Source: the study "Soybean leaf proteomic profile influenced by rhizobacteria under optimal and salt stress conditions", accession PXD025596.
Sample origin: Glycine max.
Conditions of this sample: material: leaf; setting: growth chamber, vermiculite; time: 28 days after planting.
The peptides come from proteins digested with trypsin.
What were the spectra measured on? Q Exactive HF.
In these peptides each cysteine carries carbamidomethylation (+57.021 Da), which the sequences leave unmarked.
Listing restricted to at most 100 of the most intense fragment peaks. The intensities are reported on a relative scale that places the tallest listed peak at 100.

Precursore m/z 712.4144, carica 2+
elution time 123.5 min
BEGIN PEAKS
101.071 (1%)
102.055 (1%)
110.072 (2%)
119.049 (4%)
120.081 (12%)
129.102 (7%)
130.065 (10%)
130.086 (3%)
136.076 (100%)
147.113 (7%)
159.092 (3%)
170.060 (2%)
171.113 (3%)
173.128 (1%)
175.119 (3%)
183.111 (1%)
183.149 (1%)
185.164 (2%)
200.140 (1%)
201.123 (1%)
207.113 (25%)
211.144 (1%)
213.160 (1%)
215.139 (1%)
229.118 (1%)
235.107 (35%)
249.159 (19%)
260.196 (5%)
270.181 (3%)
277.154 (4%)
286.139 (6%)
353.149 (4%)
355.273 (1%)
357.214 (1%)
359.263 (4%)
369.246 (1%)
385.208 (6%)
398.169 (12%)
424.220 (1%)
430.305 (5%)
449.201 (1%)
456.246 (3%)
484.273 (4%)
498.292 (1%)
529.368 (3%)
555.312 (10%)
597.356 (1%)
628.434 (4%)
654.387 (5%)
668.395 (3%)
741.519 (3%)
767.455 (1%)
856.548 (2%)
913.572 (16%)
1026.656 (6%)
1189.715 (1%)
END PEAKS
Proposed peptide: YAYIGDIVVAVIK [almost certain, 99%]
Molecular formula: C69H110N14O18
Monoisotopic mass: 1422.8123 Da
Precursor mass error: +1.4 ppm
Share of listed intensity explained: 78%
Backbone bonds with an ion: 11 of 12
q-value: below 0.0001
Species: Glycine max
Precursor neutral mass: 1422.814 Da
Fragment assignments: y_1-H2O+ = 129.102; y_1-NH3+ = 130.086; immonium Y = 136.076; y_1+ = 147.113; int IG = 171.113; int IV-CO = 185.164; int DI-CO = 201.123; a_2+ = 207.113; int IV = 213.160; int DI = 229.118; b_2+ = 235.107; int YI-CO = 249.159; y_2+ = 260.196; int VVA = 270.181; int YI = 277.154; int IGD = 286.139; y_3+ = 359.263; int VVAV = 369.246; int GDIV = 385.208; b_3+ = 398.169; y_4+ = 430.305; int YIGD = 449.201; y_5+ = 529.368; y_6+ = 628.434; y_7+ = 741.519; y_8+ = 856.548; y_9+ = 913.572; y_10+ = 1026.656; y_11+ = 1189.715